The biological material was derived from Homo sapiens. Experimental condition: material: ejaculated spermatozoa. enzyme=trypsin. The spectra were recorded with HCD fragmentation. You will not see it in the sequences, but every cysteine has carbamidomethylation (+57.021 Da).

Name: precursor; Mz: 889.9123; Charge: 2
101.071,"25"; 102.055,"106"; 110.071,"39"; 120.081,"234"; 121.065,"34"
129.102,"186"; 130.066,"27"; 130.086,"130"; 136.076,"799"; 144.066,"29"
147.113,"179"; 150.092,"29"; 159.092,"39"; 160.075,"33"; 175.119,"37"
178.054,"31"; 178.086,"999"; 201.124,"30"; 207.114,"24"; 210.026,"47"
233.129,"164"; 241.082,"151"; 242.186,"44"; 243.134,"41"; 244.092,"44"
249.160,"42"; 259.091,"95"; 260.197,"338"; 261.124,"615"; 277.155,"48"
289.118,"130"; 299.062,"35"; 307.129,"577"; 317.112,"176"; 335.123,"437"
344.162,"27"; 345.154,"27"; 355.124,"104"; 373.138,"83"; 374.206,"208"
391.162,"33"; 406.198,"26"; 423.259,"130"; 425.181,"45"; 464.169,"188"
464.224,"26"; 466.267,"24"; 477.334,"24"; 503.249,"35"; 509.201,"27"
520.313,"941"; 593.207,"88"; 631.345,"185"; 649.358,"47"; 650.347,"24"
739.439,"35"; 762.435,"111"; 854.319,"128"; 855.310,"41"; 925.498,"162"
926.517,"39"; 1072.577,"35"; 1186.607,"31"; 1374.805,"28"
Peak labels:
y1	147.113
y2	260.197
y3	423.259
y4	520.313
y5	649.358
y6	762.435
y7	925.498
y8	1072.577
y9	1186.607
b2	335.123
b3	464.169
b4	593.207
b6	854.319
y1-H2O	129.102
y1-NH3	130.086
y2-H2O	242.186
y5-H2O	631.345
b2-H2O	317.112
a1	178.086
a2	307.129
internal-PY-CO	233.129
internal-EE-H2O	241.082
internal-LE	243.134
internal-EN	244.092
internal-YL-CO	249.160
internal-EE	259.091
internal-PY	261.124
internal-YL	277.155
internal-PYL	374.206
internal-ENF	391.162
internal-YLE	406.198
internal-NFY	425.181
internal-YLEP	503.249
Imm-E	102.055
Imm-F	120.081
Imm-Y	136.076
Top hit: (ac)-YEEENFYLEPYLK
Estimated confidence: 99%
Error: +0.8 ppm; Share of listed intensity explained: 88%; From protein: Cytochrome b-c1 complex subunit 7 (UQCRB, P14927); Position in protein: 84-96; Protein's organism: Homo sapiens; Neutral mass: 1777.810 Da; Residues whose order the peaks leave open: Y1-E2